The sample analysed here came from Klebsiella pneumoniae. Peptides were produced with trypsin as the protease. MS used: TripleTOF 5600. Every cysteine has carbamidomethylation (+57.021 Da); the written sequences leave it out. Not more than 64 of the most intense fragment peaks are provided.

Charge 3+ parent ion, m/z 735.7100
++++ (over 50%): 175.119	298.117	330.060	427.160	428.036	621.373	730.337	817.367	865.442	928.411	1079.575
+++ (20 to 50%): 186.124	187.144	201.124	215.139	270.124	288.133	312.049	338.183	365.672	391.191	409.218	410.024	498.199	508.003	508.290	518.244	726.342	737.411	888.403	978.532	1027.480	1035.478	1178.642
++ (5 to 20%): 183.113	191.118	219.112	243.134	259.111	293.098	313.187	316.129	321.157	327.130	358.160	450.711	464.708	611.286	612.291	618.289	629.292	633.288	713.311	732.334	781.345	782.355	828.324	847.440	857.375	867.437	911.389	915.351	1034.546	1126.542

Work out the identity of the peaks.
y7	865.442
y5	621.373
y9	1079.575
b8	928.411
y1	175.119
b9	1027.480
y8	978.532
y4	508.290
y3	409.218
y2	338.183
y10	1178.642
b7	857.375
a2	191.118
b5	612.291
b8^2	464.708
b10	1126.542
y2-NH3	321.157
b2	219.112
int. IED	358.160
b8-NH3	911.389
y7-H2O	847.440

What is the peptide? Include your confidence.
FAQQHNMAVVTIEDLVAYR 99%

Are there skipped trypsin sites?
Zero missed sites.